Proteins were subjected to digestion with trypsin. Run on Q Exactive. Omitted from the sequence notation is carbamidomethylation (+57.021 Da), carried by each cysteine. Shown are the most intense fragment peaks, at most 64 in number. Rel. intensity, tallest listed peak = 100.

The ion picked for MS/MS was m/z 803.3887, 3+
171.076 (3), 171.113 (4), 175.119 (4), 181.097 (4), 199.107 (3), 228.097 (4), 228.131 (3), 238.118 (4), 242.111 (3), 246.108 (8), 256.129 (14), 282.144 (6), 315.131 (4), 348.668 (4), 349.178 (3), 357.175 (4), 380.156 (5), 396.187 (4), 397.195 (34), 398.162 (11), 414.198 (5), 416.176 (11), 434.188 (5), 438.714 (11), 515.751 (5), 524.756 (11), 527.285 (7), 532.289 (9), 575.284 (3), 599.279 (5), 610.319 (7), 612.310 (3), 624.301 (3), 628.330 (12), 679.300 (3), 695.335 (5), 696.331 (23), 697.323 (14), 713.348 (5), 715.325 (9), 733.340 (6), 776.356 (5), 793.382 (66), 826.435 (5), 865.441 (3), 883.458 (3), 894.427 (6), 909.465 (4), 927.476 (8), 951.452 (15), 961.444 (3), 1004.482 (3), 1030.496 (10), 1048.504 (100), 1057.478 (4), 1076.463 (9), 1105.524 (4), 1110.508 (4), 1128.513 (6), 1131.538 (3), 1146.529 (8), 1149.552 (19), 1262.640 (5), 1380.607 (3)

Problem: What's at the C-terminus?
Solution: Arginine, written R.

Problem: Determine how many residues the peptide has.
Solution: Number of residues: 25.

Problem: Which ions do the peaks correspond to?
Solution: 175.12 [y1+]; 349.18 [y3+]; 599.28 [y5+]; 696.33 [y6+]; 348.67 [y6++]; 793.38 [y7+]; 397.20 [y7++]; 894.43 [y8+]; 951.45 [y9+]; 1048.50 [y10+]; 524.76 [y10++]; 1149.55 [y11+]; 575.28 [y11++]; 1262.64 [y12+]; 246.11 [b3+]; 434.19 [b5+]; 733.34 [b8+]; 1146.53 [b13+]; 679.30 [y6-NH3+]; 776.36 [y7-NH3+]; 438.71 [y8-H2O++]; 1030.50 [y10-H2O+]; 515.75 [y10-H2O++]; 1131.54 [y11-H2O+]; 228.10 [b3-H2O+]; 315.13 [b4-H2O+]; 416.18 [b5-H2O+]; 715.33 [b8-H2O+]; 1057.48 [b12-H2O+]; 1128.51 [b13-H2O+]; 171.11 [int(TP-CO)]; 181.10 [int(TP-H2O)]; 199.11 [int(TP)]; 238.12 [int(TPG-H2O)]; 242.11 [int(PGS)]; 256.13 [int(TPG)]; 282.14 [int(PPS)]; 357.18 [int(TTPG)]; 414.20 [int(PGSTA)]; 527.29 [int(PGSTAI)]

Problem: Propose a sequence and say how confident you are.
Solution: {"SGTSTPTTPGSTAITPGTPPSYSSR": "very strong"}